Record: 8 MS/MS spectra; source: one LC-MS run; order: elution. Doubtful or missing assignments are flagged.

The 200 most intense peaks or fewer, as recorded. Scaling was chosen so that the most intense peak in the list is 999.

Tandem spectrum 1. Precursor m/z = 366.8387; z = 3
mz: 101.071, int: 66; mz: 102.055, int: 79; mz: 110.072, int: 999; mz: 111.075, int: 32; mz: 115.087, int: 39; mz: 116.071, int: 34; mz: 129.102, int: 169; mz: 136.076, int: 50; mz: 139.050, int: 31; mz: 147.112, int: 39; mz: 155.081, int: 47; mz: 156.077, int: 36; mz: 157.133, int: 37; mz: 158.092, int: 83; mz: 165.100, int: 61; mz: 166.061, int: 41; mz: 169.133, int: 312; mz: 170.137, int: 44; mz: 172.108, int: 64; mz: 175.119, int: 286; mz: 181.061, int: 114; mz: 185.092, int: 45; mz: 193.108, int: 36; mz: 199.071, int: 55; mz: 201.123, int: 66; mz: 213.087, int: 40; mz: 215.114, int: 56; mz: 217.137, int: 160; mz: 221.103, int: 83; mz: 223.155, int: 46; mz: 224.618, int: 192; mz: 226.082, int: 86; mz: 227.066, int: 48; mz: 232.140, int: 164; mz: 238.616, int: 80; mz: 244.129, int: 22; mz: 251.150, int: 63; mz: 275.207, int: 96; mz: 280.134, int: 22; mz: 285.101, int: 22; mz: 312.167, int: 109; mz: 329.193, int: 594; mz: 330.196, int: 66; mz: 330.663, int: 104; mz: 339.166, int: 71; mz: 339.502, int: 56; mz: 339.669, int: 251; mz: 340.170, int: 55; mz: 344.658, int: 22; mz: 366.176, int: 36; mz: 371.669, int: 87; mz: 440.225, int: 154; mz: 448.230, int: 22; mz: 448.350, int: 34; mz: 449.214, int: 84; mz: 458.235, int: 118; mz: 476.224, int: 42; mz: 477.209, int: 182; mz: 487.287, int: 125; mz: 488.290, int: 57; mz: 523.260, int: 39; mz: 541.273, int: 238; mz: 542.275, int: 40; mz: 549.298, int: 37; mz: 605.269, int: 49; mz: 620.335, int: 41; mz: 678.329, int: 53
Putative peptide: QDIHM(+15.99)EPGR
Reliability: 98%
Modified residues: oxidation on M5; From protein: Acetyl-coenzyme A synthetase (acsA, Q31NI7)
Fragment annotation:
* 101.071 = a1
* 102.055 = immonium E
* 110.072 = immonium H
* 111.075 = immonium H isotope
* 155.081 = internal PG
* 158.092 = y1-NH3
* 165.100 = y3(2+)
* 175.119 = y1
* 215.114 = y2-NH3
* 223.155 = internal IH-CO
* 226.082 = b2-H2O
* 227.066 = b2-NH3
* 232.140 = y2
* 238.616 = b4-H2O(2+)
* 251.150 = internal IH
* 285.101 = internal HM(+15.99)
* 312.167 = y3-NH3
* 329.193 = y3
* 330.196 = y3 isotope
* 339.166 = b3-H2O
* 339.669 = y6-CH4SO(2+)
* 340.170 = y6-CH4SO(2+) isotope
* 366.176 = internal DIH
* 371.669 = y6(2+)
* 440.225 = y4-H2O
* 458.235 = y4
* 476.224 = b4-H2O
* 477.209 = b4-NH3
* 541.273 = y5-CH4SO
* 542.275 = y5-CH4SO isotope
* 605.269 = y5
* 678.329 = y6-CH4SO

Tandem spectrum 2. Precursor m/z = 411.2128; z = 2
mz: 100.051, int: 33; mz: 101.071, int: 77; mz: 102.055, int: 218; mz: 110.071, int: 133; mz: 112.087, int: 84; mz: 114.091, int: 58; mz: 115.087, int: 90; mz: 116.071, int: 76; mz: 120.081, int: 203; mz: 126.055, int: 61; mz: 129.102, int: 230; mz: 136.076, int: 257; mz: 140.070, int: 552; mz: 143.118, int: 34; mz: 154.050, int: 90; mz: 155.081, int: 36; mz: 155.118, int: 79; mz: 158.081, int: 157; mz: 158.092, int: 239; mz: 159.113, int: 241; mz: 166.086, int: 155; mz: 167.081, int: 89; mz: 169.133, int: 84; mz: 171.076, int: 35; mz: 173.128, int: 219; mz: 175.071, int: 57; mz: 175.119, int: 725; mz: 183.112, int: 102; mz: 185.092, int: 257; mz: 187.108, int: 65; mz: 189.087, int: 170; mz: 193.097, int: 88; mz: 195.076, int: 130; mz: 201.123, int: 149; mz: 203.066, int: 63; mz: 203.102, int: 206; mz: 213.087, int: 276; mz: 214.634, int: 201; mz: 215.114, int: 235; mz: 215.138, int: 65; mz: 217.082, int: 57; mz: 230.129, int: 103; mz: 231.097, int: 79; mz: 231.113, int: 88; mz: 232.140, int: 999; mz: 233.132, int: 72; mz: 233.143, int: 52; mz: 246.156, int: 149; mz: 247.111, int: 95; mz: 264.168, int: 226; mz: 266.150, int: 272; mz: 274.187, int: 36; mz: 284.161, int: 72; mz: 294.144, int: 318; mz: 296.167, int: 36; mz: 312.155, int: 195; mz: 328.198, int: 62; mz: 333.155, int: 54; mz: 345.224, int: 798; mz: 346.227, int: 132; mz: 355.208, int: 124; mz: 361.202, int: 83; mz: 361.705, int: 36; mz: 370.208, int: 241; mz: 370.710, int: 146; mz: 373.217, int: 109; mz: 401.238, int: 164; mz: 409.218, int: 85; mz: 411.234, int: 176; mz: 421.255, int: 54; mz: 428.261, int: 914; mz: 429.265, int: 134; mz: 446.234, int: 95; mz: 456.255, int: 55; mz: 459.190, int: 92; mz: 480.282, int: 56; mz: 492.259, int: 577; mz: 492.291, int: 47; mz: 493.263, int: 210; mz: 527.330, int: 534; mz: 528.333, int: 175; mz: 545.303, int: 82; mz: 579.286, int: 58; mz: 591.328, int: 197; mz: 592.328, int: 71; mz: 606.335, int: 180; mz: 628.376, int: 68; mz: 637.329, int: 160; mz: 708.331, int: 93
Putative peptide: ETVM(+15.99)IGR
Reliability: 90%
Modified residues: oxidation on M4
Fragment annotation:
* 102.055 = a1
* 112.087 = immonium R-NH3
* 158.092 = y1-NH3
* 175.119 = y1
* 203.102 = a2
* 213.087 = b2-H2O
* 215.114 = y2-NH3
* 231.097 = b2
* 232.140 = y2
* 233.143 = y2 isotope
* 264.168 = y5-CH4SO(2+)
* 296.167 = y5(2+)
* 312.155 = b3-H2O
* 328.198 = y3-NH3
* 345.224 = y3
* 346.227 = y3 isotope
* 428.261 = y4-CH4SO
* 429.265 = y4-CH4SO isotope
* 459.190 = b4-H2O
* 492.259 = y4
* 493.263 = y4 isotope
* 527.330 = y5-CH4SO
* 528.333 = y5-CH4SO isotope
* 591.328 = y5
* 592.328 = y5 isotope
* 628.376 = y6-CH4SO

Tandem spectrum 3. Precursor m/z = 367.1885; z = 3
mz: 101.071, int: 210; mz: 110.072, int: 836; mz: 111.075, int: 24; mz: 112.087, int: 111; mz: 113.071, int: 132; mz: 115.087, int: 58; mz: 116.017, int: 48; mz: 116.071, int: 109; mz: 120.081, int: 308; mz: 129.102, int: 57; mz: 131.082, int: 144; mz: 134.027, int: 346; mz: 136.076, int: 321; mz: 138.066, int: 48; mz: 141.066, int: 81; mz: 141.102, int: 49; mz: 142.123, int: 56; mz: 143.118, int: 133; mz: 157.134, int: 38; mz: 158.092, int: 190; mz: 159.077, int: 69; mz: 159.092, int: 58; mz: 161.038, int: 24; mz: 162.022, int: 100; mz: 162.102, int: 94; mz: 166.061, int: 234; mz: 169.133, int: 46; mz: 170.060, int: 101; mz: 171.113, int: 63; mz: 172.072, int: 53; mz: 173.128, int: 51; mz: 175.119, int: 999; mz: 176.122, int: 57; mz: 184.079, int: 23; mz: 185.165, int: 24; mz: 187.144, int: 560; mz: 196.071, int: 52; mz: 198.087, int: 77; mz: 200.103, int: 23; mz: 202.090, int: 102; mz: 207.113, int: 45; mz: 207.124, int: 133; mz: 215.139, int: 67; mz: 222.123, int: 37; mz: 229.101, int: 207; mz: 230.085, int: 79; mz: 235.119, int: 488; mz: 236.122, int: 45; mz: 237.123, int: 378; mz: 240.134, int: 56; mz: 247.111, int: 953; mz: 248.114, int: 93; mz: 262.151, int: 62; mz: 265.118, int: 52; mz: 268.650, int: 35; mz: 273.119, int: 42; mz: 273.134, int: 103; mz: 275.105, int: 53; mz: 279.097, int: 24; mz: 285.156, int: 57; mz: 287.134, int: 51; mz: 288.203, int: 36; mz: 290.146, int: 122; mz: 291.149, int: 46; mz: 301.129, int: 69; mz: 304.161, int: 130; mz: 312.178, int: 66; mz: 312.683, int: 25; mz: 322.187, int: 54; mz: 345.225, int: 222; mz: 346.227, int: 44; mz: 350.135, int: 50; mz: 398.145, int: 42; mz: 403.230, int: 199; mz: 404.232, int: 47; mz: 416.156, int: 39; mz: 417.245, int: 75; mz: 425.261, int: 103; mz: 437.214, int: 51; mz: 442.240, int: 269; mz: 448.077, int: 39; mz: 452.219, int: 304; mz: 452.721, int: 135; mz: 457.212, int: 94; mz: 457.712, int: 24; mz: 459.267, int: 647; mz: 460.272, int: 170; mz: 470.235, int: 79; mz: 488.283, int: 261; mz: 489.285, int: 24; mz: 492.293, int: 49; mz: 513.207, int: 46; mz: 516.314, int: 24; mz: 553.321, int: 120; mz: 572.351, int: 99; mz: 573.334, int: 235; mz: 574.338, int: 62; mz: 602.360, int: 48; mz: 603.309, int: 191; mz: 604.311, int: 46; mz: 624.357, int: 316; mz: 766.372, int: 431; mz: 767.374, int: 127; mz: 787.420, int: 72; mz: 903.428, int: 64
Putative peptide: VPHYDAIER
Reliability: 98%
Modified residues: none
Fragment annotation:
* 110.072 = immonium H
* 111.075 = immonium H isotope
* 112.087 = immonium R-NH3
* 136.076 = immonium Y
* 158.092 = y1-NH3
* 169.133 = a2
* 175.119 = y1
* 176.122 = y1 isotope
* 287.134 = y2-NH3
* 304.161 = y2
* 350.135 = internal YDA
* 416.156 = internal HYD
* 417.245 = y3
* 452.219 = y7(2+)
* 452.721 = y7(2+) isotope
* 488.283 = y4
* 489.285 = y4 isotope
* 513.207 = internal PHYD
* 603.309 = y5
* 604.311 = y5 isotope
* 766.372 = y6
* 767.374 = y6 isotope
* 903.428 = y7

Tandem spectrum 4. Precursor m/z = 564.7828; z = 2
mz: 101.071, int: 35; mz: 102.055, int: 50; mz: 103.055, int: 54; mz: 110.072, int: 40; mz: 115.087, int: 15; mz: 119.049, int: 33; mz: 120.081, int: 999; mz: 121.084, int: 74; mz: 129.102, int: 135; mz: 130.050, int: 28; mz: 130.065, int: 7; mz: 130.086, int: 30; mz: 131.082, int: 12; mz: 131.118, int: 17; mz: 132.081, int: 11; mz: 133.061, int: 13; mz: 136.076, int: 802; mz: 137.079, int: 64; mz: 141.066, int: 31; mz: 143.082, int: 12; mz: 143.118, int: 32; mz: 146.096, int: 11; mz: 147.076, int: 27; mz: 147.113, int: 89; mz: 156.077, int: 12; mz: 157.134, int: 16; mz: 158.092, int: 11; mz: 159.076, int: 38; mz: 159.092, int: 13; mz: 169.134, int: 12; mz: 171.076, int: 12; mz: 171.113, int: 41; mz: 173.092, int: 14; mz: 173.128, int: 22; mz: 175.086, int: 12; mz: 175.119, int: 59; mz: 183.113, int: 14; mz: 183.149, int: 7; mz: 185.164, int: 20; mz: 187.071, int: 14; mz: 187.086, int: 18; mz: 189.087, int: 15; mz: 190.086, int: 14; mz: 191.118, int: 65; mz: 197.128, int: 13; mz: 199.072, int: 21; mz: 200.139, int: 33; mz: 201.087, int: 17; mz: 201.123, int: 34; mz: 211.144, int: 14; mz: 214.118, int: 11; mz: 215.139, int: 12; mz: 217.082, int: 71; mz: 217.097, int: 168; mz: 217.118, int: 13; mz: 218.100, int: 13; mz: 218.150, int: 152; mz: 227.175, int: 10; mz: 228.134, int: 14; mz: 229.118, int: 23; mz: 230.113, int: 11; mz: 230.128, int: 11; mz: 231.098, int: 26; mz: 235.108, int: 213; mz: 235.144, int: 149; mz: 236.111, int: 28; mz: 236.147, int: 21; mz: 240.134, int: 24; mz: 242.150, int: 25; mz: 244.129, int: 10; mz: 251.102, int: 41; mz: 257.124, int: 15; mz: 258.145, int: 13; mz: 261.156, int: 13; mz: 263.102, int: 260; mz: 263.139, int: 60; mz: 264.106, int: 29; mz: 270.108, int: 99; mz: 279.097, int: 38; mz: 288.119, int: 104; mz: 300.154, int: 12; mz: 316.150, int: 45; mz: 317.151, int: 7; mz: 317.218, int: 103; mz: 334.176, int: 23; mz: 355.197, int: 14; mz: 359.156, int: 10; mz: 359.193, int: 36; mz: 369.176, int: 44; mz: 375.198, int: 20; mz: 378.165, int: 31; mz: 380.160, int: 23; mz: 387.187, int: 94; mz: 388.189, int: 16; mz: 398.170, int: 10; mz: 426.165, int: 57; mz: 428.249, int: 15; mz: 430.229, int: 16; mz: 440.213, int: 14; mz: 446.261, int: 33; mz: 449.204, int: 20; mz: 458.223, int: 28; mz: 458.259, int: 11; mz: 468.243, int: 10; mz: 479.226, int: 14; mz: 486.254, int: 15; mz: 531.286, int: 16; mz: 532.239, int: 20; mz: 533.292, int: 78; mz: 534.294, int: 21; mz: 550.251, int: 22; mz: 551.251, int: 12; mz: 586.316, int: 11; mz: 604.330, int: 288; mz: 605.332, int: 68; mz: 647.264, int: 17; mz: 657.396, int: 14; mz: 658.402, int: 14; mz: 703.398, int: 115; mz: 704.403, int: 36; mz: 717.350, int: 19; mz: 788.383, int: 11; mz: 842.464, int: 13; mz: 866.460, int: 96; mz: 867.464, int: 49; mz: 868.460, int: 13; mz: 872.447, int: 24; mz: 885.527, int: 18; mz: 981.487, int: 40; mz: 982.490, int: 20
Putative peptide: none found

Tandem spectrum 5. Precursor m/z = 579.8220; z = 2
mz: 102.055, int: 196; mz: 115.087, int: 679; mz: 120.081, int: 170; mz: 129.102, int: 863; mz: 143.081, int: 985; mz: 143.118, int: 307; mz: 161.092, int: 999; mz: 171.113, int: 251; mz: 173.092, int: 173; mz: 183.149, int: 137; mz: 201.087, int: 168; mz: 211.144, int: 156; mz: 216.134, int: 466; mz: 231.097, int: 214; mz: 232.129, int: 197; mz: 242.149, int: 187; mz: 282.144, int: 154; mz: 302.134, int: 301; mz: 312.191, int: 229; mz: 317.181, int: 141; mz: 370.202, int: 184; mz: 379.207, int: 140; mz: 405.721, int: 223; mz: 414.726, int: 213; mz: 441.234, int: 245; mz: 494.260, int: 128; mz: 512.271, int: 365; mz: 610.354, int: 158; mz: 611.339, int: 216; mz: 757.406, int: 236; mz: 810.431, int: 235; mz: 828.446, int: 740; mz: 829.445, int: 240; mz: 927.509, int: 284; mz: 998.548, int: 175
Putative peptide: unknown

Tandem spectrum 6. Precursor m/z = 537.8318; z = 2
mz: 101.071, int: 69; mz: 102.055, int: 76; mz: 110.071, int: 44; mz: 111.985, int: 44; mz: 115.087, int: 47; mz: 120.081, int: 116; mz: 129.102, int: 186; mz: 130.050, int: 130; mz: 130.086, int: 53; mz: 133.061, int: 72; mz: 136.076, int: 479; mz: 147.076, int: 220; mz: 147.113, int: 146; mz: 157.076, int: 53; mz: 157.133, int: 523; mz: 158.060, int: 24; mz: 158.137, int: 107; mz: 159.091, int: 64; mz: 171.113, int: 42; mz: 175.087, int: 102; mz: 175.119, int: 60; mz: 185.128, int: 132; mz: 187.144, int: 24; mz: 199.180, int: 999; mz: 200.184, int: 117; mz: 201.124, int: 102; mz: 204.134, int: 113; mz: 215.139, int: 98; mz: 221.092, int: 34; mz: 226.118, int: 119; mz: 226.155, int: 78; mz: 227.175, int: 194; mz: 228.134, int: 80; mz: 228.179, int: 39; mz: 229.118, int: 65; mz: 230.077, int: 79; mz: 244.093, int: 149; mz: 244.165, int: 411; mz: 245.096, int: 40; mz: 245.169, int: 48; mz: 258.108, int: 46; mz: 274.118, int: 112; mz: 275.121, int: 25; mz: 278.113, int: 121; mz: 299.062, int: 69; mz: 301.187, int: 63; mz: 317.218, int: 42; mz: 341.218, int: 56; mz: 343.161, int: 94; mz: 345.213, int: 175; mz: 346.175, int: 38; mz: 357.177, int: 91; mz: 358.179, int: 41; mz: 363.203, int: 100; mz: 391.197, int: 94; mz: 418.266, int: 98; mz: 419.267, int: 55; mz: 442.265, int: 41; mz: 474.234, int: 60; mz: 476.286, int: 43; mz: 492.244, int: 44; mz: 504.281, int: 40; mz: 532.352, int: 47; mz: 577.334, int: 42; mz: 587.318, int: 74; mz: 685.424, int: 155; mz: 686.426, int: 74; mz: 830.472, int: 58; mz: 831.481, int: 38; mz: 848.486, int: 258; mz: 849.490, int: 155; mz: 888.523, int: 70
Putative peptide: LIYGGLLTPK
Reliability: 95%
Modified residues: none
Fragment annotation:
* 129.102 = y1-H2O
* 130.086 = y1-NH3
* 136.076 = immonium Y
* 147.113 = y1
* 171.113 = internal GL
* 187.144 = internal LT-CO
* 199.180 = a2
* 200.184 = a2 isotope
* 215.139 = internal LT
* 221.092 = internal YG
* 226.155 = y2-H2O
* 227.175 = b2
* 228.134 = internal GGL
* 228.179 = b2 isotope
* 244.165 = y2
* 245.169 = y2 isotope
* 278.113 = internal YGG
* 341.218 = internal GGLL
* 345.213 = y3
* 391.197 = internal IYGG
* 476.286 = a5
* 504.281 = b5
* 685.424 = y7
* 686.426 = y7 isotope
* 830.472 = y8-H2O
* 831.481 = y8-H2O isotope
* 848.486 = y8
* 849.490 = y8 isotope

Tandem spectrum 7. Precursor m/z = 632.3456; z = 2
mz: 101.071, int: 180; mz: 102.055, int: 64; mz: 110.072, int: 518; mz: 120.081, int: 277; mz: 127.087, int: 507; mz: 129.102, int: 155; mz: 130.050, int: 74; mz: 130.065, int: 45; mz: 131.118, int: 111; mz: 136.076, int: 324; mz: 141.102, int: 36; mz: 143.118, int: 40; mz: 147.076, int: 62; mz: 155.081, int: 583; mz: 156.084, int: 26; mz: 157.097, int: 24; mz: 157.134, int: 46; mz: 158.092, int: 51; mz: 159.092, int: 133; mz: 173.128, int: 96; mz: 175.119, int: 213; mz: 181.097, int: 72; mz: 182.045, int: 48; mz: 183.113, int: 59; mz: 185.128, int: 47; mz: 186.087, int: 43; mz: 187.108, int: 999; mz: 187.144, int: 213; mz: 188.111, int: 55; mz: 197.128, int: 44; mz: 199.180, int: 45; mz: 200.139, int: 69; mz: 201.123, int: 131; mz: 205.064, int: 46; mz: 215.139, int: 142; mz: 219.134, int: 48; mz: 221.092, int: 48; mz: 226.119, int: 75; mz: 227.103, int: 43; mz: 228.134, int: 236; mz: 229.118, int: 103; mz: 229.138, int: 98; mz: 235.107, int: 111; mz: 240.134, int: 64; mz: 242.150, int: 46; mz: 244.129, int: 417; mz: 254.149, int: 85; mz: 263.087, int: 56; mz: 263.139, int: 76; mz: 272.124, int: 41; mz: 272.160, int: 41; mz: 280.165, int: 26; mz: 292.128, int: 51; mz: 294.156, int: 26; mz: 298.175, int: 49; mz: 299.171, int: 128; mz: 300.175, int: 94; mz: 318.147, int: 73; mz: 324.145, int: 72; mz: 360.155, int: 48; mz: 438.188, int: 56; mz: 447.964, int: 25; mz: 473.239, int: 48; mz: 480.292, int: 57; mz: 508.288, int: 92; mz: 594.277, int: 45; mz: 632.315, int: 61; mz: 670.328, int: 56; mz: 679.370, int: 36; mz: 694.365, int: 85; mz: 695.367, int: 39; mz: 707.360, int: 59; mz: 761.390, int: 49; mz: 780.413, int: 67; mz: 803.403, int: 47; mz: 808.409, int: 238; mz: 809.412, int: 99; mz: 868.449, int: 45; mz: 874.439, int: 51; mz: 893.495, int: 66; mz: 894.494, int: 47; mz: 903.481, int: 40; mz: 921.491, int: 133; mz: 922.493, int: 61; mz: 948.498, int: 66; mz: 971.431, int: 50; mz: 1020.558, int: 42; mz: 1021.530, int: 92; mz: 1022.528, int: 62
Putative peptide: no confident match

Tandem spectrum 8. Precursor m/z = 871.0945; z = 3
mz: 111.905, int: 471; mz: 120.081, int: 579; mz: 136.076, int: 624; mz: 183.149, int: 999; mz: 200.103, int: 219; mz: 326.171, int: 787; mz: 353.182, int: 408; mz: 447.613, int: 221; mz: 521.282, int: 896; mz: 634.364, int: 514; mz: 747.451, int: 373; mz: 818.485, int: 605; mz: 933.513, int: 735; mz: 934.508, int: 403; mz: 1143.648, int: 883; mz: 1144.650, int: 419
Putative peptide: QAIGLFDSYGGDDEPIDALLAQFR
Reliability: 90%
Modified residues: none
Fragment annotation:
* 120.081 = immonium F
* 136.076 = immonium Y
* 200.103 = b2
* 326.171 = internal PID
* 353.182 = b4-NH3
* 521.282 = y4
* 634.364 = y5
* 747.451 = y6
* 818.485 = y7
* 933.513 = y8
* 934.508 = y8 isotope
* 1143.648 = y10
* 1144.650 = y10 isotope

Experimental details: Sample organism: Synechococcus elongatus PCC 7942 = FACHB-805. The study examines how thylakoid membranes and photosynthetic complexes are formed in the cyanobacterium Synechococcus elongatus PCC 7942. Thylakoid biogenesis was modulated by light: cultures were grown 14 days under growth light or high light, then the high-light culture was moved to low light for 5 days. Thylakoid membrane proteomes were compared across these stages by label-free quantification. Recorded for this sample: strain: PCC 7942; material: isolated thylakoid membranes; genotype: wild type; medium: BG11; treatment: growth light (40 µmol photons m-2 s-1); time: 14 days. Digestion protease: trypsin. Spectra from Q Exactive.